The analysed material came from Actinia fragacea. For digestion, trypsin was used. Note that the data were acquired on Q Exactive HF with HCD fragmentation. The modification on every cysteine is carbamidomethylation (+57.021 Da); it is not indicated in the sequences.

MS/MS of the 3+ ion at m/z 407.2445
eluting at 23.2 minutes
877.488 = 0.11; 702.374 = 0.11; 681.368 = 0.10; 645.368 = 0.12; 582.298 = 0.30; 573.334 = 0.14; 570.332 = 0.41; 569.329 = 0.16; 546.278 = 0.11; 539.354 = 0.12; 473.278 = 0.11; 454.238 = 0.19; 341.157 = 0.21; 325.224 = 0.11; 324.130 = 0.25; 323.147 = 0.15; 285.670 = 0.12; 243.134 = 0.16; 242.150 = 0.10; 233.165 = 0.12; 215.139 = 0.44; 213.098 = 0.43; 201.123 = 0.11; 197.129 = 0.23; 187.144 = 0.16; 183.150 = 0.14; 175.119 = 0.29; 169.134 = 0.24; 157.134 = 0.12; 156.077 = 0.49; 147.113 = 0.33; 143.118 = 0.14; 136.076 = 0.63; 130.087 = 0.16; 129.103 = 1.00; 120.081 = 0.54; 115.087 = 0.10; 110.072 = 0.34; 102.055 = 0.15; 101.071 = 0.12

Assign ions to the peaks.
y1 +H 156.077 | y2 +G 213.098 | y3 +Q 341.157 | y4 +I 454.238 | y6 +GA 582.298 | y7 +V 681.368 | y9 +PV 877.488 | b2 +LT 215.139 | b5 +KPV 539.354 | y3-H2O 323.147 | y3-NH3 324.130 | b2-H2O 197.129 | b3-H2O 325.224 | a2 187.144 | int GAI 242.150 | imm. Q 101.071 | imm. H 110.072

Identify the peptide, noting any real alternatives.
LTKPVVGAIQGH
Assignment confidence: 0.99
Next best: none in contention

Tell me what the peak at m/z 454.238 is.
That peak, m/z 454.238, is y4: the last 4 residues (IQGH), charge 1+.